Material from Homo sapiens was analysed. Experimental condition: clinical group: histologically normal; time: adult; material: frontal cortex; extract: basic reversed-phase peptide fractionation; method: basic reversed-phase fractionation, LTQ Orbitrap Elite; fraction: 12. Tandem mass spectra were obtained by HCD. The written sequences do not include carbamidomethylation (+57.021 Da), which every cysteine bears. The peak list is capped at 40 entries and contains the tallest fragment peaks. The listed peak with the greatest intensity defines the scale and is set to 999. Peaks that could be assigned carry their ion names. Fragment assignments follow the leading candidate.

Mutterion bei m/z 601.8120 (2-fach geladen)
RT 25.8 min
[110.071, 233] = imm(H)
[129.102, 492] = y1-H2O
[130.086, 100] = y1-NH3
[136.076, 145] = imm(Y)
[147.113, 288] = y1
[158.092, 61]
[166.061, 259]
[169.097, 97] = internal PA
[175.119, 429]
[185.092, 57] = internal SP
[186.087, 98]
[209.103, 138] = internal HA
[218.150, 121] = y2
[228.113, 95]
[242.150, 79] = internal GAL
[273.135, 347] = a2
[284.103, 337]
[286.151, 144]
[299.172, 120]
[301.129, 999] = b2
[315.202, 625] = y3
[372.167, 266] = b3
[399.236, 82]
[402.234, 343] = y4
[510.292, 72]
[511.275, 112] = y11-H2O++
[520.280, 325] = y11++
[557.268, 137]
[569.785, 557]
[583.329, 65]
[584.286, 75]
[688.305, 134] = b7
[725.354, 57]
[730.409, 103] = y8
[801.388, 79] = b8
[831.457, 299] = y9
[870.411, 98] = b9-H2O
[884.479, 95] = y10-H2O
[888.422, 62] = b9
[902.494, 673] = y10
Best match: YHATSGALSPAK (99%)
Calculated mass: 1201.6091 Da | Protein: Gap junction alpha-1 protein (GJA1, P17302) | Residues: 247-258 | Precursor neutral mass: 1201.609 Da | Order not shown by the fragments: S5-A7